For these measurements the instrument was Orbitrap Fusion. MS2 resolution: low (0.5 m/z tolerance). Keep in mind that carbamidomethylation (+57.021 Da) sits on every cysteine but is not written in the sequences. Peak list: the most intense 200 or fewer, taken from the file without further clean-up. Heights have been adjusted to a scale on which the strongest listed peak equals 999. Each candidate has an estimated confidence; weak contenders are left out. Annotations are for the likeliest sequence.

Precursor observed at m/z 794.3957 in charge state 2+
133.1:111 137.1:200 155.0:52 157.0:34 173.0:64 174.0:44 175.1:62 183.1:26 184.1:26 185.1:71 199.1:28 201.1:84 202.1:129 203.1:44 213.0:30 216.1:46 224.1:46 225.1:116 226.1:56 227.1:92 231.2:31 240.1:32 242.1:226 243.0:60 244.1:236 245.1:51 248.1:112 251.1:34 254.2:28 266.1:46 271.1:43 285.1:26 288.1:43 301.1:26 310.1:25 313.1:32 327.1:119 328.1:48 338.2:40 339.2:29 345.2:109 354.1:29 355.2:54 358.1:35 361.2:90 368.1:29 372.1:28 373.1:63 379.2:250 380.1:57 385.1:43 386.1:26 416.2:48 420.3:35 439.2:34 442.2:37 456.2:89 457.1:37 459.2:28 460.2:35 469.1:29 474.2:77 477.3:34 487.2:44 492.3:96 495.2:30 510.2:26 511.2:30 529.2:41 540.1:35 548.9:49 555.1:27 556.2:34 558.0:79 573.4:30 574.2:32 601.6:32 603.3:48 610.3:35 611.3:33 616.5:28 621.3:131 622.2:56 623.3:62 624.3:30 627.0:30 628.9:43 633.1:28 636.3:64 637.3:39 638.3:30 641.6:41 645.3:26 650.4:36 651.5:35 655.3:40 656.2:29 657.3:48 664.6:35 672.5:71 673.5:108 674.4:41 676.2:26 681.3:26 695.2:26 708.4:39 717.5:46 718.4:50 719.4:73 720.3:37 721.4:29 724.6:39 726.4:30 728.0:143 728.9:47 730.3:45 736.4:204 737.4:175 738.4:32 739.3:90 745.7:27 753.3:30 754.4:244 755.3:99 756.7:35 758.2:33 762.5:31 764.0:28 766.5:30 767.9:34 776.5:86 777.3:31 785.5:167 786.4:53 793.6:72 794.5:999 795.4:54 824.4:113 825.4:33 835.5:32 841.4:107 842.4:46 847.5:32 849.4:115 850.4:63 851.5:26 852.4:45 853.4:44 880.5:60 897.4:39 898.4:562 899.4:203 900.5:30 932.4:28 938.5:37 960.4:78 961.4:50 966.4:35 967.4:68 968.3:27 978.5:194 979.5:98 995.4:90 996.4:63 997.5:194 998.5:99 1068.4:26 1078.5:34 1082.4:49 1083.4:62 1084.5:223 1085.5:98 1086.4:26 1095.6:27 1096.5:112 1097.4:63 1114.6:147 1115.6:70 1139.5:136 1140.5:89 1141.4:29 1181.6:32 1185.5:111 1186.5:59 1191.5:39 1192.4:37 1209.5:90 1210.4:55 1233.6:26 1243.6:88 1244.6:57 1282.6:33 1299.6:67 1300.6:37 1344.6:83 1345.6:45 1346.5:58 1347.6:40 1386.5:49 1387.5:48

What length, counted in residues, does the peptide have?
Length: 13 residues.

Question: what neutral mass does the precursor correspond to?
It comes to 1586.777 Da, via (m/z − 1.00728) × 2.

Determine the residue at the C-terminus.
It is lysine (K).

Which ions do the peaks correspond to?
mz,ion
155.0,y(1) +K(+8)
242.1,y(2) +S
379.2,y(3) +H
492.3,y(4) +I
621.3,y(5) +E
736.4,y(6) +D
849.4,y(7) +I
978.5,y(8) +E
1114.6,y(9) +K(+8)
558.0,y(9)^2
1243.6,y(10) +E
1344.6,y(11) +T
244.1,b(2) +DQ
345.2,b(3) +T
474.2,b(4) +E
610.3,b(5) +K(+8)
739.3,b(6) +E
852.4,b(7) +I
967.4,b(8) +D
1096.5,b(9) +E
1209.5,b(10) +I
1346.5,b(11) +H
137.1,y(1)-H2O
224.1,y(2)-H2O
225.1,y(2)-NH3
361.2,y(3)-H2O
603.3,y(5)-H2O
960.4,y(8)-H2O
227.1,b(2)-NH3
327.1,b(3)-H2O
456.2,b(4)-H2O
835.5,b(7)-NH3
1078.5,b(9)-H2O
1191.5,b(10)-H2O
216.1,a(2)
785.5,parent-H2O^2
380.1,y(3) iso1
622.2,y(5) iso1
850.4,y(7) iso1
968.3,b(8) iso1
979.5,y(8) iso1
1097.4,b(9) iso1
1115.6,y(9) iso1
1210.4,b(10) iso1
1244.6,y(10) iso1
1345.6,y(11) iso1
1347.6,b(11) iso1

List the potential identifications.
{"DQTEK(+8)EIDEIHSK(+8)": "confident"}

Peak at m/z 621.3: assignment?
The peak at m/z 621.3 belongs to y(5), i.e. the last 5 residues (EIHSK), charge 1+.

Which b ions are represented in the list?
b2, b3, b4, b5, b6, b7, b8, b9, b10 and b11.

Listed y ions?
y1, y2, y3, y4, y5, y6, y7, y8, y9, y10 and y11.